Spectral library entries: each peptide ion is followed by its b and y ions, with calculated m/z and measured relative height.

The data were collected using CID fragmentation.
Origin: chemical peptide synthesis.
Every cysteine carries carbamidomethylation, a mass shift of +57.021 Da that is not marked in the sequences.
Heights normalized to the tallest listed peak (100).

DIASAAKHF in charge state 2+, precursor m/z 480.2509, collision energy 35
1. 731.383[100.0] (y7)
2. 366.195[93.0] (y7++)
3. 660.346[63.5] (y6)
4. 229.118[44.6] (b2)
5. 422.737[36.9] (y8++)
6. 573.314[27.8] (y5)
7. 303.145[24.8] (y2)
8. 397.711[21.1] (b8++)
9. 502.277[20.3] (y4)
10. 300.155[16.0] (b3)
11. 330.677[10.0] (y6++)
12. 166.086[9.2] (y1)
13. 387.187[8.5] (b4)
14. 431.240[8.2] (y3)
15. 529.262[6.8] (b6)
16. 794.416[4.1] (b8)
17. 458.225[3.8] (b5)
18. 287.161[2.9] (y5++)
19. 657.357[2.0] (b7)
20. 329.182[0.1] (b7++)
21. 251.642[0.1] (y4++)
22. 844.468[0.1] (y8)

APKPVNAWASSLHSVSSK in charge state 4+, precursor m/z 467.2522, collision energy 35
1. 594.804[100.0] (y11++)
2. 458.565[48.7] (y13+++)
3. 630.323[33.6] (y12++)
4. 432.740[28.7] (b8++)
5. 678.393[22.1] (b7)
6. 339.700[18.9] (b7++)
7. 493.313[12.7] (b5)
8. 607.356[12.2] (b6)
9. 420.245[10.8] (y4)
10. 420.551[10.8] (y12+++)
11. 304.182[10.5] (b6++)
12. 282.156[10.4] (y8+++)
13. 644.336[8.2] (y6)
14. 507.277[7.1] (y5)
15. 422.730[6.8] (y8++)
16. 322.672[6.0] (y6++)
17. 379.214[5.8] (y7++)
18. 297.192[4.3] (b3)
19. 785.405[3.4] (y15++)
20. 680.362[3.3] (b13++)
21. 687.344[3.1] (y13++)
22. 169.097[3.0] (b2)
23. 321.177[2.5] (y3)
24. 334.845[2.4] (y10+++)
25. 394.245[2.2] (b4)
26. 523.939[1.6] (y15+++)
27. 511.775[1.5] (b10++)
28. 544.955[1.5] (b16+++)
29. 555.291[1.4] (b11++)
30. 197.626[1.2] (b4++)
31. 757.420[1.2] (y7)
32. 491.588[1.1] (y14+++)
33. 234.145[1.1] (y2)
34. 147.113[0.9] (y1)
35. 931.484[0.8] (y9)
36. 864.473[0.8] (b8)
37. 311.166[0.8] (y9+++)
38. 844.452[0.7] (y8)
39. 254.142[0.6] (y5++)
40. 247.160[0.6] (b5++)
41. 215.450[0.4] (y6+++)
42. 253.145[0.4] (y7+++)
43. 566.637[0.3] (y16+++)
44. 1002.521[0.3] (y10)
45. 773.412[0.2] (b15++)
46. 849.452[0.2] (y16++)
47. 161.092[0.1] (y3++)
48. 816.928[0.1] (b16++)
49. 860.444[0.1] (b17++)
50. 935.510[0.1] (b9)
51. 149.100[0.1] (b3++)
52. 468.259[0.1] (b9++)

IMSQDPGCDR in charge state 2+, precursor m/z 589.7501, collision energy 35
1. 604.251[100.0] (y5)
2. 934.368[93.5] (y8)
3. 575.249[57.9] (b5)
4. 467.688[38.6] (y8++)
5. 719.278[31.0] (y6)
6. 245.132[17.2] (b2)
7. 533.208[13.6] (y9++)
8. 847.336[12.5] (y7)
9. 460.222[6.2] (b4)
10. 332.164[5.8] (b3)
11. 450.177[5.6] (y3)
12. 507.198[5.2] (y4)
13. 889.354[3.0] (b8)
14. 175.119[2.2] (y1)
15. 290.146[2.2] (y2)
16. 1004.381[1.9] (b9)
17. 729.324[1.3] (b7)
18. 1065.409[1.2] (y9)
19. 424.172[1.1] (y7++)
20. 672.302[0.8] (b6)
21. 360.142[0.4] (y6++)

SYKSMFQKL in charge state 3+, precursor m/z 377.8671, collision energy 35
1. 441.249[100.0] (y7++)
2. 535.324[45.4] (y4)
3. 522.781[27.8] (y8++)
4. 268.166[25.9] (y4++)
5. 388.255[24.4] (y3)
6. 597.270[17.3] (b5)
7. 251.103[14.9] (b2)
8. 299.139[7.3] (b5++)
9. 260.197[6.7] (y2)
10. 132.102[6.1] (y1)
11. 466.230[4.1] (b4)
12. 500.750[3.4] (b8++)
13. 333.686[2.5] (y5++)
14. 753.396[2.2] (y6)
15. 872.397[1.6] (b7)
16. 194.631[1.2] (y3++)
17. 436.702[1.1] (b7++)
18. 744.339[1.1] (b6)
19. 666.364[0.9] (y5)
20. 233.618[0.8] (b4++)
21. 379.198[0.1] (b3)
22. 190.102[0.1] (b3++)
23. 881.491[0.1] (y7)

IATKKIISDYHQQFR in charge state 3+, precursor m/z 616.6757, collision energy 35
1. 439.717[100.0] (y6++)
2. 578.305[63.2] (y4)
3. 970.593[48.3] (b9)
4. 717.878[42.8] (y11++)
5. 358.185[34.9] (y5++)
6. 832.449[23.1] (y13++)
7. 781.926[21.4] (y12++)
8. 653.831[20.5] (y10++)
9. 715.363[18.6] (y5)
10. 450.246[16.0] (y3)
11. 867.968[13.1] (y14++)
12. 540.747[12.2] (y8++)
13. 635.861[10.5] (b11++)
14. 878.427[9.6] (y6)
15. 597.289[9.1] (y9++)
16. 1080.486[8.6] (y8)
17. 768.534[7.8] (b7)
18. 699.891[7.2] (b12++)
19. 655.450[6.5] (b6)
20. 497.230[5.7] (y7++)
21. 485.800[5.5] (b9++)
22. 542.366[5.3] (b5)
23. 322.187[4.8] (y2)
24. 567.332[4.4] (b10++)
25. 1193.570[3.8] (y9)
26. 1133.656[3.6] (b10)
27. 993.454[3.5] (y7)
28. 837.454[3.5] (b14++)
29. 763.920[2.7] (b13++)
30. 286.176[2.4] (b3)
31. 855.566[1.8] (b8)
32. 414.271[1.8] (b4)
33. 1306.654[1.7] (y10)
34. 185.128[1.7] (b2)
35. 175.119[0.7] (y1)
36. 428.287[0.7] (b8++)
37. 1434.749[0.4] (y11)
38. 1270.715[0.2] (b11)
39. 328.229[0.1] (b6++)
40. 1398.774[0.1] (b12)

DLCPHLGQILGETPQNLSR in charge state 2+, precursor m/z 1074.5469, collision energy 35
1. 880.476[100.0] (y16++)
2. 1412.749[94.8] (y13)
3. 1017.033[75.5] (y18++)
4. 1001.501[68.3] (y9)
5. 1114.585[53.7] (y10)
6. 714.389[46.2] (y6)
7. 815.437[44.7] (y7)
8. 1525.833[34.5] (y14)
9. 1147.593[32.6] (b10)
10. 1034.509[29.5] (b9)
11. 1333.657[28.1] (b12)
12. 1434.705[26.9] (b13)
13. 1227.669[23.5] (y11)
14. 736.345[22.8] (b6)
15. 960.491[22.4] (y17++)
16. 831.950[19.3] (y15++)
17. 921.425[16.9] (b8)
18. 623.261[14.0] (b5)
19. 1355.728[12.0] (y12)
20. 944.480[11.2] (y8)
21. 1759.945[9.9] (y16)
22. 1204.614[9.4] (b11)
23. 793.366[7.7] (b7)
24. 1886.943[5.4] (b17)
25. 1659.816[3.6] (b15)
26. 1662.892[3.4] (y15)
27. 1973.975[2.9] (b18)
28. 489.278[2.8] (y4)
29. 1773.859[2.6] (b16)
30. 617.337[2.5] (y5)
31. 887.433[2.3] (b16++)
32. 763.420[2.1] (y14++)
33. 830.412[1.8] (b15++)
34. 389.149[1.6] (b3)
35. 375.235[1.3] (y3)
36. 678.367[1.2] (y12++)
37. 486.202[1.1] (b4)
38. 501.254[1.0] (y9++)
39. 766.382[0.9] (b14++)
40. 706.878[0.8] (y13++)
41. 987.491[0.8] (b18++)
42. 1531.757[0.8] (b14)
43. 614.338[0.7] (y11++)
44. 1919.976[0.4] (y17)
45. 574.300[0.2] (b10++)
46. 667.332[0.1] (b12++)

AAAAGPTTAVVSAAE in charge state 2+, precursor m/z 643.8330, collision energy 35
1. 910.499[100.0] (b11)
2. 1068.568[47.1] (b13)
3. 811.431[45.6] (b10)
4. 377.167[42.3] (y4)
5. 1139.605[40.6] (b14)
6. 476.235[33.9] (y5)
7. 575.304[24.1] (y6)
8. 712.362[23.0] (b9)
9. 219.098[21.8] (y2)
10. 997.531[17.0] (b12)
11. 1002.510[13.3] (y11)
12. 1073.547[12.9] (y12)
13. 285.156[6.2] (b4)
14. 747.388[6.0] (y8)
15. 290.135[5.8] (y3)
16. 540.278[5.7] (b7)
17. 945.489[5.5] (y10)
18. 342.177[4.2] (b5)
19. 214.119[3.5] (b3)
20. 439.230[1.6] (b6)
21. 848.436[1.0] (y9)
22. 1144.584[0.5] (y13)

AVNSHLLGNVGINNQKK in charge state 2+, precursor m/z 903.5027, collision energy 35
1. 1071.591[100.0] (y10)
2. 1184.675[78.6] (y11)
3. 622.331[75.0] (b6)
4. 801.458[72.7] (y7)
5. 735.415[71.3] (b7)
6. 1005.548[68.2] (b10)
7. 1297.759[38.3] (y12)
8. 818.450[37.9] (y15++)
9. 1175.653[37.5] (b12)
10. 631.352[34.2] (y5)
11. 717.912[20.6] (y13++)
12. 509.247[19.7] (b5)
13. 792.436[18.5] (b8)
14. 1014.569[18.3] (y9)
15. 1289.696[14.8] (b13)
16. 744.436[12.3] (y6)
17. 1062.569[10.5] (b11)
18. 517.309[10.5] (y4)
19. 1531.798[10.0] (b15)
20. 761.428[9.8] (y14++)
21. 766.402[9.3] (b15++)
22. 830.450[8.8] (b16++)
23. 702.373[6.3] (b14++)
24. 1403.739[6.3] (b14)
25. 649.383[4.6] (y12++)
26. 1434.818[4.6] (y13)
27. 588.330[4.3] (b12++)
28. 403.266[4.3] (y3)
29. 906.479[3.9] (b9)
30. 275.208[3.8] (y2)
31. 372.188[3.7] (b4)
32. 645.352[3.5] (b13++)
33. 503.277[3.3] (b10++)
34. 536.299[2.5] (y10++)
35. 1659.893[2.5] (b16)
36. 531.788[2.0] (b11++)
37. 285.156[1.4] (b3)
38. 396.722[0.9] (b8++)
39. 1635.893[0.4] (y15)
40. 900.526[0.1] (y8)

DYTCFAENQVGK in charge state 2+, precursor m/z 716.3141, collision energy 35
1. 745.384[100.0] (y7)
2. 674.347[99.6] (y6)
3. 1228.494[81.6] (b10)
4. 892.452[72.8] (y8)
5. 577.269[67.0] (y10++)
6. 658.801[65.9] (y11++)
7. 545.304[63.9] (y5)
8. 687.244[58.0] (b5)
9. 1052.483[47.1] (y9)
10. 887.324[35.0] (b7)
11. 758.281[31.1] (b6)
12. 303.203[22.9] (y3)
13. 1153.531[22.6] (y10)
14. 1129.426[21.9] (b9)
15. 1285.515[21.7] (b11)
16. 431.261[21.0] (y4)
17. 380.145[20.8] (b3)
18. 526.745[19.7] (y9++)
19. 1001.367[15.4] (b8)
20. 540.176[14.6] (b4)
21. 279.098[10.4] (b2)
22. 373.196[10.2] (y7++)
23. 204.134[10.0] (y2)
24. 1316.594[0.2] (y11)

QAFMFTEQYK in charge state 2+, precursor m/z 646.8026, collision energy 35
1. 815.393[100.0] (y6)
2. 668.325[79.4] (y5)
3. 1093.502[32.2] (y8)
4. 946.434[30.8] (y7)
5. 567.277[22.5] (y4)
6. 547.255[18.0] (y8++)
7. 347.171[12.0] (b3)
8. 625.280[10.1] (b5)
9. 438.235[8.6] (y3)
10. 310.176[7.2] (y2)
11. 473.721[6.3] (y7++)
12. 478.212[5.0] (b4)
13. 200.103[4.0] (b2)
14. 1146.492[3.1] (b9)
15. 726.328[2.0] (b6)
16. 855.371[1.8] (b7)
17. 983.429[1.8] (b8)
18. 1164.539[1.8] (y9)
19. 582.773[1.4] (y9++)
20. 408.200[0.6] (y6++)
21. 334.666[0.1] (y5++)

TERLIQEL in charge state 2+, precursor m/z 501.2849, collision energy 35
1. 435.738[100.0] (b7++)
2. 741.425[77.1] (b6)
3. 613.367[65.3] (b5)
4. 389.203[28.1] (y3)
5. 371.216[24.9] (b6++)
6. 870.468[23.3] (b7)
7. 261.145[14.8] (y2)
8. 387.199[11.0] (b3)
9. 771.472[10.3] (y6)
10. 231.098[5.1] (b2)
11. 615.371[5.1] (y5)
12. 307.187[0.5] (b5++)
13. 450.761[0.2] (y7++)
14. 386.240[0.2] (y6++)
15. 900.515[0.1] (y7)

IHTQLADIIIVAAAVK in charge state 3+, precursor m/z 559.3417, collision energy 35
1. 503.290[100.0] (b9++)
2. 671.445[84.3] (y7)
3. 765.456[40.7] (b15++)
4. 892.489[40.3] (b8)
5. 446.748[36.0] (b8++)
6. 644.885[33.2] (b12++)
7. 609.366[31.8] (b11++)
8. 459.293[29.8] (y5)
9. 388.255[28.5] (y4)
10. 784.529[25.3] (y8)
11. 715.922[22.8] (b14++)
12. 1005.573[18.8] (b9)
13. 779.405[17.5] (b7)
14. 680.403[15.5] (b13++)
15. 336.226[13.4] (y7++)
16. 392.768[12.9] (y8++)
17. 317.218[9.8] (y3)
18. 246.181[6.2] (y2)
19. 390.206[4.7] (b7++)
20. 480.257[4.5] (b4)
21. 664.378[3.9] (b6)
22. 449.310[3.3] (y9++)
23. 713.437[2.7] (y14++)
24. 506.824[2.2] (y10++)
25. 1012.640[2.1] (y10)
26. 593.341[2.0] (b5)
27. 332.692[1.9] (b6++)
28. 542.342[1.8] (y11++)
29. 897.613[1.3] (y9)
30. 251.150[1.2] (b2)
31. 1118.657[0.9] (b10)
32. 230.150[0.8] (y5++)
33. 279.684[0.5] (y6++)
34. 297.174[0.4] (b5++)
35. 352.198[0.2] (b3)
36. 1430.837[0.1] (b14)
37. 662.914[0.1] (y13++)
38. 1083.677[0.1] (y11)

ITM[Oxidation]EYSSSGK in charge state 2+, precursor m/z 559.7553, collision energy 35
1. 904.372[100.0] (y8)
2. 503.213[86.5] (y9++)
3. 452.689[68.0] (y8++)
4. 757.336[44.2] (y7)
5. 628.294[29.9] (y6)
6. 465.230[27.7] (y5)
7. 1005.419[19.6] (y9)
8. 215.139[17.8] (b2)
9. 378.198[13.8] (y4)
10. 491.217[12.3] (b4)
11. 654.280[8.9] (b5)
12. 741.312[4.7] (b6)
13. 291.166[4.2] (y3)
14. 362.174[3.4] (b3)
15. 972.398[2.5] (b9)
16. 204.134[2.4] (y2)
17. 915.376[2.2] (b8)
18. 828.344[1.9] (b7)
19. 379.172[1.5] (y7++)

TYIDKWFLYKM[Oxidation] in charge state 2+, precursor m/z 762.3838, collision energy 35
1. 1230.619[100.0] (b9)
2. 630.328[76.9] (y9++)
3. 1067.556[72.5] (b8)
4. 903.443[67.8] (y6)
5. 717.364[61.3] (y5)
6. 457.212[48.9] (y3)
7. 1146.565[48.7] (y8)
8. 1031.538[47.4] (y7)
9. 570.296[42.8] (y4)
10. 954.472[42.3] (b7)
11. 265.118[40.7] (b2)
12. 807.404[39.2] (b6)
13. 294.148[38.1] (y2)
14. 1259.649[28.1] (y9)
15. 1358.714[27.6] (b10)
16. 493.229[26.3] (b4)
17. 621.324[20.6] (b5)
18. 711.860[20.2] (y10++)
19. 679.861[13.8] (b10++)
20. 573.786[9.8] (y8++)
21. 516.273[9.8] (y7++)
22. 378.202[9.0] (b3)
23. 615.813[4.1] (b9++)
24. 534.282[1.1] (b8++)
25. 452.225[0.4] (y6++)
26. 359.186[0.2] (y5++)
27. 311.166[0.2] (b5++)
28. 404.205[0.1] (b6++)